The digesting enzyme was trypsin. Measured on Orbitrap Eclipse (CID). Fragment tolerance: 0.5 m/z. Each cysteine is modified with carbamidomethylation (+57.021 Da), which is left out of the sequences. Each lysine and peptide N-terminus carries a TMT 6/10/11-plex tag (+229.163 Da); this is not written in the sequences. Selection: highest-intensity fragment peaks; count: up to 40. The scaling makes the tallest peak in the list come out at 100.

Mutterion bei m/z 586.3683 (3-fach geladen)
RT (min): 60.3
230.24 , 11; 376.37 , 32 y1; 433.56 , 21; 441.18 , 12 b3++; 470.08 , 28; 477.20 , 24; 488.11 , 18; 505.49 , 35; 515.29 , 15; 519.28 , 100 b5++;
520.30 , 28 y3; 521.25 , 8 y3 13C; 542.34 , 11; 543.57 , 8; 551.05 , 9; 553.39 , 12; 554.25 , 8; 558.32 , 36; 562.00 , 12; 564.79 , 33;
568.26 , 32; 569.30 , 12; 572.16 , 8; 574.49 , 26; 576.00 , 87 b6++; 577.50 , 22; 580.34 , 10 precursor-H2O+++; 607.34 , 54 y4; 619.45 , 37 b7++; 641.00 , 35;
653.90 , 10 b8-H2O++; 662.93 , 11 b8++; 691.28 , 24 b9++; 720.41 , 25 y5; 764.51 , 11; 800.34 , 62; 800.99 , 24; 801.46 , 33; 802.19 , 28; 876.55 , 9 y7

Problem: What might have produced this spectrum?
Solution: KFFGVISSGK, probability 0.99

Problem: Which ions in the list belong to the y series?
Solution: y1, y3, y4, y5 and y7.

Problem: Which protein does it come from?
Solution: Replication factor C subunit 1 (Rfc1, P35601), residues 5 to 14.

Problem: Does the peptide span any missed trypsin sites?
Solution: Cleavage did not occur after K1; the total is 1.

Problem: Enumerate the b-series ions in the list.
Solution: b3, b5, b6, b7, b8 and b9.